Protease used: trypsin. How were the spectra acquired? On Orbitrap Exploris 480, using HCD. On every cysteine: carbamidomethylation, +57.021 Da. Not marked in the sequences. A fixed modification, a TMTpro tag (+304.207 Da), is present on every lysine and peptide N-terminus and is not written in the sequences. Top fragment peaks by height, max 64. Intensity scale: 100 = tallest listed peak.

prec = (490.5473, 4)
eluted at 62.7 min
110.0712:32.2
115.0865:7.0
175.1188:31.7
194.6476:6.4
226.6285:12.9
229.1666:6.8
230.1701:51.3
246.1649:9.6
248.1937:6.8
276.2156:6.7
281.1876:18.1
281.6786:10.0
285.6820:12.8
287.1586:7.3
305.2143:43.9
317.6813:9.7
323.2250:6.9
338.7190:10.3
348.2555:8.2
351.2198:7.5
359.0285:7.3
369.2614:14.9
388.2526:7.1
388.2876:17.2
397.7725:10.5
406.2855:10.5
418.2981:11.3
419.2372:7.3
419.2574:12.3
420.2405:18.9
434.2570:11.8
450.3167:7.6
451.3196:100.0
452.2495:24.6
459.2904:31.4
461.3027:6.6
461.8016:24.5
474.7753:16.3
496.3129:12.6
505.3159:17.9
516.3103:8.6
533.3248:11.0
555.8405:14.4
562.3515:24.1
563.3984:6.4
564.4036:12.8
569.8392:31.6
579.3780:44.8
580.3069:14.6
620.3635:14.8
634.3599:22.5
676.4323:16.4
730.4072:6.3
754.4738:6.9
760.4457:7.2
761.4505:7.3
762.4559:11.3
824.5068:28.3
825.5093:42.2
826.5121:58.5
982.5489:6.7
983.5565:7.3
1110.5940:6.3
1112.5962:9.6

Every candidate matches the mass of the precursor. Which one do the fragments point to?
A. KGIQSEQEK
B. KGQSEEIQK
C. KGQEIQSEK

B, that is, KGQSEEIQK. The number of matched b and y ions is 4 for A, 8 for B and 4 for C.

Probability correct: 0.99
Explained peaks: 281.6786 (y2-NH3²⁺), 305.2143 (cleaved tag), 369.2614 (b1²⁺), 397.7725 (b2²⁺), 451.3196 (y1), 461.8016 (b3²⁺), 496.3129 (b4-H2O²⁺), 505.3159 (b4²⁺), 562.3515 (y2-NH3), 569.8392 (b5²⁺), 579.3780 (y2), 634.3599 (b6²⁺)